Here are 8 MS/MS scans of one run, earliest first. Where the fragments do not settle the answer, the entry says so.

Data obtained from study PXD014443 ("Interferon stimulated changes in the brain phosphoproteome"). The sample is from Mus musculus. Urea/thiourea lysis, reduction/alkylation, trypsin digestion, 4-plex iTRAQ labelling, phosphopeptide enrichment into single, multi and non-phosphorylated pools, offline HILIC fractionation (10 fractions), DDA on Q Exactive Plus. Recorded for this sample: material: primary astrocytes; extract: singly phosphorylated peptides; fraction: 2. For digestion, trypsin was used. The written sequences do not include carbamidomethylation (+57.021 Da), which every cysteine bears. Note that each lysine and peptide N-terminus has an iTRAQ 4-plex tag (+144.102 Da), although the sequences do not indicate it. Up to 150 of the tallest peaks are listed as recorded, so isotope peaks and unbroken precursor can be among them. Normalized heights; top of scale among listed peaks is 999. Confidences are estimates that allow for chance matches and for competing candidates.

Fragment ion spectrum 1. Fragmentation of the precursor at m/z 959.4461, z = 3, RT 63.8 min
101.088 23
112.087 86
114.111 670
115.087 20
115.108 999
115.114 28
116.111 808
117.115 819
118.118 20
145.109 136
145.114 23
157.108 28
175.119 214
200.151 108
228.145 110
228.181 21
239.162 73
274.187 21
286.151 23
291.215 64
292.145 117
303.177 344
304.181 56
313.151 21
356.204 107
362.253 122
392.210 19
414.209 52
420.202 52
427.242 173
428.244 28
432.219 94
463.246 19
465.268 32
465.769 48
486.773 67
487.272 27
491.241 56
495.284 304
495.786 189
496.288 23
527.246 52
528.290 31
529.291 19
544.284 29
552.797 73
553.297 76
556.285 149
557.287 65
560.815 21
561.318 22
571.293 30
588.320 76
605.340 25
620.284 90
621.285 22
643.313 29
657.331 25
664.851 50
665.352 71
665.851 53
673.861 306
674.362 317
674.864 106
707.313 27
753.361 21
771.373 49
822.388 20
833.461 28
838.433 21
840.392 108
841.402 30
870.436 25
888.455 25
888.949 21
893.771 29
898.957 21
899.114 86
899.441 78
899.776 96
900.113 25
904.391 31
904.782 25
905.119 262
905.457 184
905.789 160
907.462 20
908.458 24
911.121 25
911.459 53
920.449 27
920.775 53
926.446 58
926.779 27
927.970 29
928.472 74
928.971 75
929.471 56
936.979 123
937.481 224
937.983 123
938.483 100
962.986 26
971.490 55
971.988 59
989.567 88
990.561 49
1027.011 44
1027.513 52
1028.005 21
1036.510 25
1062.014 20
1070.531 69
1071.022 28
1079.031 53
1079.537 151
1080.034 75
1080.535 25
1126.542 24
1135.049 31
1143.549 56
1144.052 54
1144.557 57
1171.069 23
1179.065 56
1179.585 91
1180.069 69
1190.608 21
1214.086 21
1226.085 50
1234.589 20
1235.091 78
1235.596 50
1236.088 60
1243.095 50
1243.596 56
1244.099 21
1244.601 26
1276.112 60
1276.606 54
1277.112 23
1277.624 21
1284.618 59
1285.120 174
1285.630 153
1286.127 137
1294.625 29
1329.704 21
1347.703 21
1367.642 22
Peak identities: imm R-NH3 = 112.09, tag reporter = 114.11, tag reporter = 115.11, tag reporter = 115.11, tag reporter = 116.11, tag reporter = 117.12, tag reporter isotope = 118.12, whole tag = 145.11, y1-H2O = 157.11, y1 = 175.12, y2-NH3 = 286.15, b1 = 292.15, y2 = 303.18, y2 isotope = 304.18, internal PTN = 313.15, b2-CH4SO = 356.20, a2 = 392.21, y3-H2O = 414.21, b2 = 420.20, b3-CH4SO = 427.24, b3-CH4SO isotope = 428.24, y3 = 432.22, a3 = 463.25, y6-NH3++ = 486.77, y6-NH3++ isotope = 487.27, b3 = 491.24, y6++ = 495.28, y6++ isotope = 495.79, y6++ 2nd isotope = 496.29, internal PTNVD = 527.25, y7-NH3++ = 544.28, y7++ = 552.80, y7++ isotope = 553.30, b4-CH4SO = 556.29, b4-CH4SO isotope = 557.29, y4-NH3 = 571.29, y4 = 588.32, b4 = 620.28, b4 isotope = 621.29, b5-CH4SO = 643.31, y9-H2O++ = 664.85, y9-NH3++ = 665.35, y9-NH3++ isotope = 665.85, y9++ = 673.86, y9++ isotope = 674.36, y9++ 2nd isotope = 674.86, b5 = 707.31, b6-CH4SO = 771.37, y13++ = 888.46, y13++ isotope = 888.95, b7-H3PO4 = 904.39, y14-H2O++ = 927.97, y14-NH3++ = 928.47, y14-NH3++ isotope = 928.97, y14-NH3++ 2nd isotope = 929.47, y14++ = 936.98, y14++ isotope = 937.48, y14++ 2nd isotope = 937.98, y14++ 3rd isotope = 938.48, y15-H3PO4++ = 971.49, y15-H3PO4++ isotope = 971.99, y6 = 989.57, y6 isotope = 990.56, y17-H3PO4++ = 1079.03, y17-H3PO4++ isotope = 1079.54, y17-H3PO4++ 2nd isotope = 1080.03, y17-H3PO4++ 3rd isotope = 1080.54, y18-H3PO4++ = 1143.55, y18-H3PO4++ isotope = 1144.05, y18-H3PO4++ 2nd isotope = 1144.56, y19-H3PO4++ = 1179.07, y20-H3PO4++ = 1243.10, y20-H3PO4++ isotope = 1243.60, y20-H3PO4++ 2nd isotope = 1244.10, y20-H3PO4++ 3rd isotope = 1244.60
Ranked matches:
- M(+15.99)QAESQS(+79.97)PTNVDLEDKEREQR as its M+2 isotope (0.98)

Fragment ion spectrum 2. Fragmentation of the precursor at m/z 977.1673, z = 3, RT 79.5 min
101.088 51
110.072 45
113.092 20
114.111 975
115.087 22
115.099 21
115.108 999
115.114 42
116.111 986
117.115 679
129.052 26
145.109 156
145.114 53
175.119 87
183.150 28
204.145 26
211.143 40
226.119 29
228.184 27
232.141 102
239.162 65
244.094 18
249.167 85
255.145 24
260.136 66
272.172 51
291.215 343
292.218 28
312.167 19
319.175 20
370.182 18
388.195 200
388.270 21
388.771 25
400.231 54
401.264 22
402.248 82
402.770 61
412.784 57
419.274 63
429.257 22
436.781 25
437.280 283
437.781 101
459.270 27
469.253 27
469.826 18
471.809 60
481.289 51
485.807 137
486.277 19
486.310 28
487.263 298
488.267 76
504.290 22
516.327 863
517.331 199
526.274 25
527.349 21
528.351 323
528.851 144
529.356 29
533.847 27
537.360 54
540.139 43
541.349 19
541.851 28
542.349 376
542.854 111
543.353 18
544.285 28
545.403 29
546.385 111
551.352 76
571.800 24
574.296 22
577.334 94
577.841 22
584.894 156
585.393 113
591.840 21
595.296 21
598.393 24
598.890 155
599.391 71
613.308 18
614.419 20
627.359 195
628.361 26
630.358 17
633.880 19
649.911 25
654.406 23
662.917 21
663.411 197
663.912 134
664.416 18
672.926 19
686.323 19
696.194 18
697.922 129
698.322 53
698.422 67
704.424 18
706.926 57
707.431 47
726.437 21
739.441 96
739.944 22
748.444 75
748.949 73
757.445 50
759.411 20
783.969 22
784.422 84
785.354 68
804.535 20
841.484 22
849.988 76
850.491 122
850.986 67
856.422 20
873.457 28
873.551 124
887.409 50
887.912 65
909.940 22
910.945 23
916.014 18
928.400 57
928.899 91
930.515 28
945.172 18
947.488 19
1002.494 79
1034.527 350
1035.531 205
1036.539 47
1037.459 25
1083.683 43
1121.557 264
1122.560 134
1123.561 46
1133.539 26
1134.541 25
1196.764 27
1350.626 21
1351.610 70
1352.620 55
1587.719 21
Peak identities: tag reporter = 114.11, tag reporter = 115.11, tag reporter = 115.11, tag reporter = 116.11, tag reporter = 117.12, whole tag = 145.11, internal PL-CO = 183.15, internal PL = 211.14, internal QP = 226.12, a1 = 232.14, internal EN = 244.09, b1 = 260.14, y1 = 291.22, y1 isotope = 292.22, y2-H2O = 401.26, y2-NH3 = 402.25, b3++ = 402.77, y2 = 419.27, b4-H3PO4++ = 437.28, b4-H3PO4++ isotope = 437.78, b5-H3PO4++ = 485.81, b5-H3PO4++ isotope = 486.31, y3 = 516.33, y3 isotope = 517.33, b6-H3PO4++ = 542.35, b6-H3PO4++ isotope = 542.85, b6-H3PO4++ 2nd isotope = 543.35, internal KK = 545.40, b7-H3PO4++ = 598.89, b7-H3PO4++ isotope = 599.39, y4-NH3 = 627.36, y4-NH3 isotope = 628.36, b8-H3PO4++ = 663.41, b8-H3PO4++ isotope = 663.91, b8-H3PO4++ 2nd isotope = 664.42, b9-H3PO4++ = 706.93, b9-H3PO4++ isotope = 707.43, b10-H3PO4++ = 757.45, y5 = 759.41, b3 = 804.54, b12-H3PO4++ = 849.99, b12-H3PO4++ isotope = 850.49, b12-H3PO4++ 2nd isotope = 850.99, y6-NH3 = 856.42, y6 = 873.46, b4-H3PO4 = 873.55, y7 = 1002.49, b6-H3PO4 = 1083.68, y8 = 1133.54, y8 isotope = 1134.54, b7-H3PO4 = 1196.76
Ranked matches:
- DKKS(+79.97)PLIESTANMENN(+0.98)QPQK (0.65)
- DKKS(+79.97)PLIESTANMENNQ(+0.98)PQK (0.20)

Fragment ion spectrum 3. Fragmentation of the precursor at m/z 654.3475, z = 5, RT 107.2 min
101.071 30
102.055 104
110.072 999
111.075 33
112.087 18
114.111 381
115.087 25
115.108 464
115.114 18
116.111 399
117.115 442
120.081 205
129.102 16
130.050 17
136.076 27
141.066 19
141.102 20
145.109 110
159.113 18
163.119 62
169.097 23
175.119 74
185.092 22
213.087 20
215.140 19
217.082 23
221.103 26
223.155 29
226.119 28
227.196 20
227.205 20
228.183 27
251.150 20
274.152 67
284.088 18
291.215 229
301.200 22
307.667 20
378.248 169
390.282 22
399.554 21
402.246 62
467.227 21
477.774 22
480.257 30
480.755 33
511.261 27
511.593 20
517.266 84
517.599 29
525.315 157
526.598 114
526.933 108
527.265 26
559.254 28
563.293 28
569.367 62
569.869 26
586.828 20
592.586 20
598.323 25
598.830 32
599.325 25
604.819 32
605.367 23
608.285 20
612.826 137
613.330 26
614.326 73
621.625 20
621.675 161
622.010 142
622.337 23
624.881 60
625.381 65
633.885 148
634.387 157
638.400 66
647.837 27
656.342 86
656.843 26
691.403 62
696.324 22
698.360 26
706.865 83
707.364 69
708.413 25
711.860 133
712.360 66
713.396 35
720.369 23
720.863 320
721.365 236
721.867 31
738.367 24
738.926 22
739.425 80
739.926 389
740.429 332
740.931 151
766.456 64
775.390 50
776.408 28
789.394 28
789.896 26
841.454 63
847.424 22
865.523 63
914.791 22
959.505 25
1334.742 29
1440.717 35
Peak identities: imm Q = 101.07, imm E = 102.06, imm H = 110.07, imm H isotope = 111.08, imm R-NH3 = 112.09, tag reporter = 114.11, tag reporter = 115.11, tag reporter = 115.11, tag reporter = 116.11, tag reporter = 117.12, imm F = 120.08, whole tag = 145.11, internal PD-CO = 185.09, internal PD = 213.09, internal SE = 217.08, internal HL-CO = 223.16, internal HL = 251.15, b1 = 274.15, y1 = 291.22, y2 = 378.25, internal EK = 402.25, internal SEHL = 467.23, b7++ = 480.26, b7++ isotope = 480.76, y3 = 525.32, b13+++ = 559.25, b9-H3PO4++ = 563.29, y7++ = 569.37, y7++ isotope = 569.87, b10-H3PO4++ = 612.83, b10-H3PO4++ isotope = 613.33, internal PDEK = 614.33, y8-H2O++ = 624.88, y8-NH3++ = 625.38, y8++ = 633.89, y8++ isotope = 634.39, y4 = 638.40, b11-H3PO4++ = 656.34, b11-H3PO4++ isotope = 656.84, y9++ = 691.40, b11-H2O++ = 696.32, internal PDEKV = 713.40, b12-H3PO4++ = 720.86, b12-H3PO4++ isotope = 721.37, b12-H3PO4++ 2nd isotope = 721.87, y10++ = 739.93, y10++ isotope = 740.43, y10++ 2nd isotope = 740.93, y5 = 766.46, b13-H3PO4++ = 789.39, b13-H3PO4++ isotope = 789.90, internal PDEKVQ = 841.45, y6 = 865.52, b21+++ = 914.79, b7 = 959.51, y22++ = 1440.72
Ranked matches:
- EISQSRNPS(+79.97)VSEHLPDEKVQLFSK as its M+1 isotope (0.90)

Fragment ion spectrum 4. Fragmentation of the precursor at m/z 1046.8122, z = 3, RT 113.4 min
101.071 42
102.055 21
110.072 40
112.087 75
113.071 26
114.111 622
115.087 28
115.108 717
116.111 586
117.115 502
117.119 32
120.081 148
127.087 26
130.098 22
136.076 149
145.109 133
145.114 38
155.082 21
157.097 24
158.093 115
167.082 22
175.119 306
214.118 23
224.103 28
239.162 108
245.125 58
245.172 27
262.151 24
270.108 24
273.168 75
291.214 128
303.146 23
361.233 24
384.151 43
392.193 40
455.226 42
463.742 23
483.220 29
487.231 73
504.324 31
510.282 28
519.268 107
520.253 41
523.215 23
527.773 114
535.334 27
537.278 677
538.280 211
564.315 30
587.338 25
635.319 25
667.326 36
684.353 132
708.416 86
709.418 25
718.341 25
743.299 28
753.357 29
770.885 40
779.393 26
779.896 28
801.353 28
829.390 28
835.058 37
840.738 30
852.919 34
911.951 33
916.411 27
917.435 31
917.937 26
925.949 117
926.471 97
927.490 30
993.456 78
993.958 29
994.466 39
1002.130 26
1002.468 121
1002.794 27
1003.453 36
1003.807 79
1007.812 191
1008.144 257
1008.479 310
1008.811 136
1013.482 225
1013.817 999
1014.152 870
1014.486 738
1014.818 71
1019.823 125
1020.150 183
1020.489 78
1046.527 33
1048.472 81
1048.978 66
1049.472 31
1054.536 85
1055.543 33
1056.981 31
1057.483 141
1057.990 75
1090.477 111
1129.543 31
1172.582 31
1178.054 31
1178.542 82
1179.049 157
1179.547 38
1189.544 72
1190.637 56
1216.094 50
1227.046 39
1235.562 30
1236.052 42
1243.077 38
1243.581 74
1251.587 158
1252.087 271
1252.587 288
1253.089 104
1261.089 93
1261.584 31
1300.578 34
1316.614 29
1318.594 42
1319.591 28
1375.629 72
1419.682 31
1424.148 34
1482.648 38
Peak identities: imm Q = 101.07, imm E = 102.06, imm R-NH3 = 112.09, tag reporter = 114.11, tag reporter = 115.11, tag reporter = 116.11, tag reporter = 117.12, tag reporter = 117.12, imm F = 120.08, imm Y = 136.08, whole tag = 145.11, y1-NH3 = 158.09, y1 = 175.12, y2-NH3 = 245.13, a1 = 245.17, y2 = 262.15, b1 = 273.17, y3-NH3 = 392.19, b7-H3PO4++ = 463.74, y4-H2O = 519.27, y4-NH3 = 520.25, b8-H3PO4++ = 527.77, y4 = 537.28, y4 isotope = 538.28, b5-H3PO4 = 684.35, y6 = 753.36, b12-H3PO4++ = 779.39, b12-H3PO4++ isotope = 779.90, y7 = 916.41, b7-H3PO4 = 926.47, y8 = 1003.45, precursor-H3PO4+++ = 1013.48, precursor-H3PO4+++ isotope = 1013.82, precursor-H3PO4+++ 2nd isotope = 1014.15, precursor-H3PO4+++ 3rd isotope = 1014.49, y17-NH3++ = 1048.47, y17-NH3++ isotope = 1048.98, y17-NH3++ 2nd isotope = 1049.47, b8-H3PO4 = 1054.54, b8-H3PO4 isotope = 1055.54, y17++ = 1056.98, y17++ isotope = 1057.48, y17++ 2nd isotope = 1057.99, y9 = 1090.48, y19++ = 1178.05, y10 = 1189.54, y20-NH3++ = 1227.05, y20++ = 1235.56, b19++ = 1243.08, b19++ isotope = 1243.58, b20-H3PO4++ = 1251.59, b20-H3PO4++ isotope = 1252.09, b20-H3PO4++ 2nd isotope = 1252.59, b20-H3PO4++ 3rd isotope = 1253.09, b20++ = 1300.58, y11 = 1318.59, y11 isotope = 1319.59, b11-NH3 = 1482.65
Ranked matches:
- QAS(+79.97)RDLEQPSYRYEVSSYTDQFSR as its M+2 isotope (0.99)

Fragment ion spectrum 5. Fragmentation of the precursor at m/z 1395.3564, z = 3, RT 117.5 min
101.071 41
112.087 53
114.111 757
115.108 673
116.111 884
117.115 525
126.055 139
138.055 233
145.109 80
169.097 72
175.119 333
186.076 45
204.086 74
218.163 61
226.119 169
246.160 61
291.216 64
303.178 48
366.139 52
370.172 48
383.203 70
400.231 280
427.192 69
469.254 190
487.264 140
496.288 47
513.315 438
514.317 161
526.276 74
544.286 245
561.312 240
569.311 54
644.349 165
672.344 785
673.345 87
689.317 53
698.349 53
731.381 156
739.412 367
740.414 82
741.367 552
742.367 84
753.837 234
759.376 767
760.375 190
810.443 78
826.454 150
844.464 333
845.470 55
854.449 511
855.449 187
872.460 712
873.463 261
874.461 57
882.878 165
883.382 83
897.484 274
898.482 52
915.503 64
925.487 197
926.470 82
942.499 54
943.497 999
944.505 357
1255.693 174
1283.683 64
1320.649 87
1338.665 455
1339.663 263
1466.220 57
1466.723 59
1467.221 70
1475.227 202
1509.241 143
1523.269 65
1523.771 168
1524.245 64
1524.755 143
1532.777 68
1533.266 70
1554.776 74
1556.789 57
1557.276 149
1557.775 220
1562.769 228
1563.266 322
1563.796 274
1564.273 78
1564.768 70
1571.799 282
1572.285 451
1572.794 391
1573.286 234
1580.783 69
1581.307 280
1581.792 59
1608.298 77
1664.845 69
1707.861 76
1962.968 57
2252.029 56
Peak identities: imm Q = 101.07, imm R-NH3 = 112.09, tag reporter = 114.11, tag reporter = 115.11, tag reporter = 116.11, tag reporter = 117.12, whole tag = 145.11, internal AP = 169.10, y1 = 175.12, a1 = 218.16, internal QP = 226.12, b1 = 246.16, b2 = 303.18, internal PSGQ = 370.17, y3-NH3 = 383.20, b3 = 400.23, b4-H2O = 469.25, b4 = 487.26, y4-NH3 = 496.29, y4 = 513.32, y4 isotope = 514.32, b5-H2O = 526.28, b5 = 544.29, a6 = 644.35, b6 = 672.34, b6 isotope = 673.35, a7 = 731.38, y6 = 739.41, y6 isotope = 740.41, b7-H2O = 741.37, b7-H2O isotope = 742.37, b7 = 759.38, b7 isotope = 760.38, y7 = 810.44, a8 = 844.46, a8 isotope = 845.47, b8-H2O = 854.45, b8-H2O isotope = 855.45, b8 = 872.46, b8 isotope = 873.46, b8 2nd isotope = 874.46, y8 = 897.48, y8 isotope = 898.48, a9 = 915.50, b9-H2O = 925.49, b9-NH3 = 926.47, b9 = 943.50, b9 isotope = 944.51, y12-H2O = 1320.65, y12 = 1338.67, y12 isotope = 1339.66, y29-H3PO4++ = 1523.27, y29-H3PO4++ isotope = 1523.77, y30-H3PO4++ = 1571.80
Ranked matches:
- TGPSGQSLAPPPPPYRQPPGVPNGPSS(+79.97)PTNESAPELPQR as its M+1 isotope (0.75)
- TGPSGQSLAPPPPPYRQPPGVPNGPS(+79.97)SPTNESAPELPQR as its M+1 isotope (0.10)
Too few site-determining ions to place the modification firmly.

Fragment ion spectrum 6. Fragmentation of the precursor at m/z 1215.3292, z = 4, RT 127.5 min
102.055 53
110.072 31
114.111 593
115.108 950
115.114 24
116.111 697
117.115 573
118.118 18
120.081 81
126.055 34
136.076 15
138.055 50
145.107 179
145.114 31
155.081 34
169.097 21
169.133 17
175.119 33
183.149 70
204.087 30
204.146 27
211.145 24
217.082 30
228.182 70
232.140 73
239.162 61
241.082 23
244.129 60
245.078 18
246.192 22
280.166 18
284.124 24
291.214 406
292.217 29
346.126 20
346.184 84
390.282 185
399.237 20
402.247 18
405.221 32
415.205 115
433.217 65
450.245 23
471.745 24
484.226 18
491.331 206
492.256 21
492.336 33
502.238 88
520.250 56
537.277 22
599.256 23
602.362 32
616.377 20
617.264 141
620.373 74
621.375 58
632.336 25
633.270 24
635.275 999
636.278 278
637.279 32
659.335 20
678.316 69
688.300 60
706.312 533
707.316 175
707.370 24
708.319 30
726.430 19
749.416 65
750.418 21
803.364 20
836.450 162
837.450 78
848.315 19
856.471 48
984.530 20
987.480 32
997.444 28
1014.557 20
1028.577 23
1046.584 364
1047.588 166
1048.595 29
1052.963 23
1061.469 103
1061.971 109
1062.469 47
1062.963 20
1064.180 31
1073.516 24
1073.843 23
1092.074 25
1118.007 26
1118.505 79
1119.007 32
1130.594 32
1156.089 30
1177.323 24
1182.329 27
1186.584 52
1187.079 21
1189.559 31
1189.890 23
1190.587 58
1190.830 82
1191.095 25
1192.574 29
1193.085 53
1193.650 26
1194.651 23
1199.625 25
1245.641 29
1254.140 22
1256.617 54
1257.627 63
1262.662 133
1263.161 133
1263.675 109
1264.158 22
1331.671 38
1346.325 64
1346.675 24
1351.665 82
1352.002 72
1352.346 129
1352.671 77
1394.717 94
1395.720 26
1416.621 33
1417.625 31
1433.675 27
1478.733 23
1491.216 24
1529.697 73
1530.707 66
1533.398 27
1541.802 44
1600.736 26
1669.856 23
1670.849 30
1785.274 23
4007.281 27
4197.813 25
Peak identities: imm E = 102.06, tag reporter = 114.11, tag reporter = 115.11, tag reporter = 115.11, tag reporter = 116.11, tag reporter = 117.12, tag reporter isotope = 118.12, imm F = 120.08, internal PG = 155.08, internal AP = 169.10, internal IP-CO = 183.15, a1 = 204.15, internal IP = 211.15, internal SE = 217.08, b1 = 232.14, internal DAP = 284.12, y1 = 291.21, y1 isotope = 292.22, internal SEE = 346.13, b2 = 346.18, y2 = 390.28, internal EK = 402.25, a3 = 405.22, b3-H2O = 415.21, b3 = 433.22, y3 = 491.33, a4 = 492.26, y3 isotope = 492.34, b4-H2O = 502.24, b4 = 520.25, y4-H2O = 602.36, b5-H2O = 617.26, y4 = 620.37, y4 isotope = 621.38, internal ETEK = 632.34, b5 = 635.28, b5 isotope = 636.28, b5 2nd isotope = 637.28, a6 = 678.32, b6-H2O = 688.30, b6 = 706.31, b6 isotope = 707.32, b6 2nd isotope = 708.32, internal PVEQK = 726.43, y5 = 749.42, y5 isotope = 750.42, b7 = 803.36, y6 = 836.45, y6 isotope = 837.45, y8-H2O = 1028.58, y8 = 1046.58, y8 isotope = 1047.59, y8 2nd isotope = 1048.60, b18-H3PO4++ = 1061.47, b18-H3PO4++ isotope = 1061.97, b18-H3PO4++ 2nd isotope = 1062.47, b18-H3PO4++ 3rd isotope = 1062.96, b19-H3PO4++ = 1118.01, b19-H3PO4++ isotope = 1118.51, b19-H3PO4++ 2nd isotope = 1119.01, y18-NH3++ = 1156.09, y9 = 1193.65, y9 isotope = 1194.65, y20-NH3++ = 1254.14, y20++ = 1262.66, y20++ isotope = 1263.16, y11 = 1394.72, y11 isotope = 1395.72, b24++ = 1529.70, y12 = 1541.80, y14 = 1669.86, y14 isotope = 1670.85
Ranked matches:
- SNSSDAPGEES(+79.97)SSETEKEIPVEQKEGAFSNFPISEETVK as its M+2 isotope (0.30)
- SNSSDAPGEESS(+79.97)SETEKEIPVEQKEGAFSNFPISEETVK as its M+2 isotope (0.25)
- SNSSDAPGEESSS(+79.97)ETEKEIPVEQKEGAFSNFPISEETVK as its M+2 isotope (0.25)
- SNSSDAPGEESSSET(+79.97)EKEIPVEQKEGAFSNFPISEETVK as its M+2 isotope (0.20)
Too few site-determining ions to place the modification firmly.

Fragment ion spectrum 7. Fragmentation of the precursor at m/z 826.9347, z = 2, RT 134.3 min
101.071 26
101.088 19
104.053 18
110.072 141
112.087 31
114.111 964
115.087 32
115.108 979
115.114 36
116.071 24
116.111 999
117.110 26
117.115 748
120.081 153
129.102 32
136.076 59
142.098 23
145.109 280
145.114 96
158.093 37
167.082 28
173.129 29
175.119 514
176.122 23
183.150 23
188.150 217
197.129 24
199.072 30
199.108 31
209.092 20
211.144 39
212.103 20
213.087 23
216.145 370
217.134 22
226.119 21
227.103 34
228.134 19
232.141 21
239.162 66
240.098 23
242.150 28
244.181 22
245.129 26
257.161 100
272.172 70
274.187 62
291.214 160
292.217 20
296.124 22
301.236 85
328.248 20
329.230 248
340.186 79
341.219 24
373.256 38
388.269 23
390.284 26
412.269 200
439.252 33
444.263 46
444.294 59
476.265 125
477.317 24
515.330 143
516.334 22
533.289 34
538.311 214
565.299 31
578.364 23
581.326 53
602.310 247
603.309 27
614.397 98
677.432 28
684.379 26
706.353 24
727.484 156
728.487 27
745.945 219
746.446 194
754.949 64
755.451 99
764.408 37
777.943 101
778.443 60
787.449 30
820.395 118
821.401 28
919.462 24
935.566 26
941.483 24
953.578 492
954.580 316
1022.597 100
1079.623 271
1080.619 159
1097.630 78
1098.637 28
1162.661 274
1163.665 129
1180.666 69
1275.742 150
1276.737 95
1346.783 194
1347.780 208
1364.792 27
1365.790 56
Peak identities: imm M = 104.05, imm R-NH3 = 112.09, tag reporter = 114.11, tag reporter = 115.11, tag reporter = 115.11, tag reporter = 116.11, tag reporter = 117.11, tag reporter = 117.12, whole tag = 145.11, y1-NH3 = 158.09, y1 = 175.12, y1 isotope = 176.12, a1 = 188.15, internal PQ(+0.98)-CO = 199.11, b1 = 216.15, internal PQ(+0.98) = 227.10, internal VAA = 242.15, y2-NH3 = 257.16, y2 = 274.19, a2 = 301.24, b2 = 329.23, internal PQ(+0.98)L = 340.19, internal VAAV = 341.22, y3 = 373.26, b3-CH4SO = 412.27, internal PQ(+0.98)LV = 439.25, y4 = 444.29, b3 = 476.27, y5 = 515.33, y5 isotope = 516.33, b4 = 533.29, internal PQ(+0.98)LVAA = 581.33, b5-H3PO4 = 602.31, b5-H3PO4 isotope = 603.31, y6 = 614.40, y7 = 727.48, y7 isotope = 728.49, precursor-H3PO4++ = 777.94, precursor-H3PO4++ isotope = 778.44, b8-H3PO4 = 941.48, y9 = 953.58, y9 isotope = 954.58, y10-H3PO4 = 1022.60, y11-H3PO4 = 1079.62, y11-H3PO4 isotope = 1080.62
Ranked matches:
- ALM(+15.99)GS(+79.97)PQ(+0.98)LVAAVVR (0.90)

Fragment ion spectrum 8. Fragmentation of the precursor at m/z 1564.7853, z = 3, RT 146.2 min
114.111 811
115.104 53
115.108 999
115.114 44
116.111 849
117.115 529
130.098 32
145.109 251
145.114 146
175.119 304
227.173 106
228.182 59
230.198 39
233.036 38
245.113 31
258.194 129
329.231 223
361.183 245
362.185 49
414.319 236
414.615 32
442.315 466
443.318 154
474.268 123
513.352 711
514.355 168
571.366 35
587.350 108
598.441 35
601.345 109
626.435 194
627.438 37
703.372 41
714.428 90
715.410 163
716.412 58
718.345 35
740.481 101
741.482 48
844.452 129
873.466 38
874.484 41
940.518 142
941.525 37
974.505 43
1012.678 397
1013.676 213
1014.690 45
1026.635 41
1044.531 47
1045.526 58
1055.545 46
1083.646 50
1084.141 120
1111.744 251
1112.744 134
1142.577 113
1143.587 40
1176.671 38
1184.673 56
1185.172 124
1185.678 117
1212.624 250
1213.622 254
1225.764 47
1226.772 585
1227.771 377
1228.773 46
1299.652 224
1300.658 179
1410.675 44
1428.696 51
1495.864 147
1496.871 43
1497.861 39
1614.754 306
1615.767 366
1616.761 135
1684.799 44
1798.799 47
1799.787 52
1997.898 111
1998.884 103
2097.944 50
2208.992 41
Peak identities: tag reporter = 114.11, tag reporter = 115.10, tag reporter = 115.11, tag reporter = 115.11, tag reporter = 116.11, tag reporter = 117.12, whole tag = 145.11, y1 = 175.12, internal LL = 227.17, a1 = 230.20, b1 = 258.19, b2 = 329.23, y3 = 361.18, y3 isotope = 362.19, a3 = 414.32, b3 = 442.32, b3 isotope = 443.32, y4 = 474.27, b4 = 513.35, b4 isotope = 514.36, internal ALNK = 571.37, y5 = 587.35, a5 = 598.44, internal NKVD = 601.35, b5 = 626.44, b5 isotope = 627.44, y6 = 715.41, y6 isotope = 716.41, b6 = 740.48, b6 isotope = 741.48, y7 = 844.45, b7 = 1012.68, b7 isotope = 1013.68, y9 = 1044.53, y9 isotope = 1045.53, b17++ = 1083.65, b17++ isotope = 1084.14, b8 = 1111.74, b8 isotope = 1112.74, b19++ = 1184.67, b19++ isotope = 1185.17, b19++ 2nd isotope = 1185.68, y11 = 1212.62, y11 isotope = 1213.62, b9 = 1226.77, b9 isotope = 1227.77, b9 2nd isotope = 1228.77, y12 = 1299.65, y12 isotope = 1300.66, y13-H2O = 1410.68, y13 = 1428.70, b12 = 1495.86, b12 isotope = 1496.87, y15 = 1614.75, y15 isotope = 1615.77, y15 2nd isotope = 1616.76, y17-H3PO4 = 1798.80, y17-H3PO4 isotope = 1799.79, y19-H3PO4 = 1997.90
Ranked matches:
- IALALNKVDGPDVALKDSDQVAQS(+79.97)DGEESPAAEEQLLGER as its M+2 isotope (0.80)
- IALALNKVDGPDVALKDSDQ(+0.98)VAQS(+79.97)DGEESPAAEEQLLGER as its M+1 isotope (0.10)
The extra dalton could be deamidation or an isotope peak.